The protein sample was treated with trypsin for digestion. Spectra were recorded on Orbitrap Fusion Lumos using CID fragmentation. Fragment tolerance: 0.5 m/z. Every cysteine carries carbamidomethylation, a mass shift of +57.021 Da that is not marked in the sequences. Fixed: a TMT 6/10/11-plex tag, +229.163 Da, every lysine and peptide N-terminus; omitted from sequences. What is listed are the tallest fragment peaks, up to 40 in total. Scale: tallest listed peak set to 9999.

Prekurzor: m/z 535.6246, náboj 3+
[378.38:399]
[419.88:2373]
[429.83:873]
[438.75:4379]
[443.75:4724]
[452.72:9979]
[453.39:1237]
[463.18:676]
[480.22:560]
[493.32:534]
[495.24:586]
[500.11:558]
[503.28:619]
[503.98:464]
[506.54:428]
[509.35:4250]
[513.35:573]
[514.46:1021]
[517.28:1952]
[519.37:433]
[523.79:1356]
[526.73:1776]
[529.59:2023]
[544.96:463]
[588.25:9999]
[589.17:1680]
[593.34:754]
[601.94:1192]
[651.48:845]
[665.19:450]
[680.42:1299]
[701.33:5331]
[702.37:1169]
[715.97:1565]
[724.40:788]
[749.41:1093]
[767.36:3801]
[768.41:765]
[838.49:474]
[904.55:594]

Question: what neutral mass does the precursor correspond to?
By the relation M = (m/z − 1.00728) × 3, M is 1603.852 Da.

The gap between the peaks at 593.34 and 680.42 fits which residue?
With a residue mass of 87.03, serine (S) matches the gap of 87.08.

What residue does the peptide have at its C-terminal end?
Arginine, written R.

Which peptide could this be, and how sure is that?
SYLSSHIANVER (secure, 99%)

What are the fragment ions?
y7(2+) = 419.88, b6-H2O(2+) = 443.75, b6(2+) = 452.72, b2 = 480.22, b7(2+) = 509.35, y4 = 517.28, parent-H2O(3+) = 529.59, b8(2+) = 544.96, y5 = 588.25, y5 iso1 = 589.17, b3 = 593.34, b9(2+) = 601.94, b10(2+) = 651.48, b4 = 680.42, y6 = 701.33, y6 iso1 = 702.37, b11(2+) = 715.97, b5-H2O = 749.41, b5 = 767.36, b5 iso1 = 768.41, y7 = 838.49, b6 = 904.55